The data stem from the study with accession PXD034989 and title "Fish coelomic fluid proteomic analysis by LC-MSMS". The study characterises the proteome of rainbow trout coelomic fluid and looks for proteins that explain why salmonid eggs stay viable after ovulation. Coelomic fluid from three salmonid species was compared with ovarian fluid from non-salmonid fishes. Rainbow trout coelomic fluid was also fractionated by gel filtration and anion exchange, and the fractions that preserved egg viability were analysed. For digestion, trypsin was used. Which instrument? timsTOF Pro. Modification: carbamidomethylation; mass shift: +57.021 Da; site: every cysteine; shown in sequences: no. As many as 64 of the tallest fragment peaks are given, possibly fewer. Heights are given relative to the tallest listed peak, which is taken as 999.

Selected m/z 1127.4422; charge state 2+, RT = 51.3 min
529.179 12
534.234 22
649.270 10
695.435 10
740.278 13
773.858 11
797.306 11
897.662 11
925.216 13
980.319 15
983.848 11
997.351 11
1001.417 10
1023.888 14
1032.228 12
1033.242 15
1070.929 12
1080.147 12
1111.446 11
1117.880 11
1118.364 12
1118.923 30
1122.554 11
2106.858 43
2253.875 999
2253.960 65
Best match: NPDSDPNGPWCYTTDPDM[Oxidation]R
Estimated confidence: 0.90
Theoretical neutral mass: 2252.8739 Da
Explained intensity: 78%
Cleavages seen: 5 of 18
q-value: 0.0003
Observed mass: 2252.870 Da
Matched peaks: y4 at 534.234 | y5 at 649.270 | b5 at 529.179 | b7 at 740.278 | b8 at 797.306 | parent-NH3²⁺ at 1118.923 | parent at 2253.875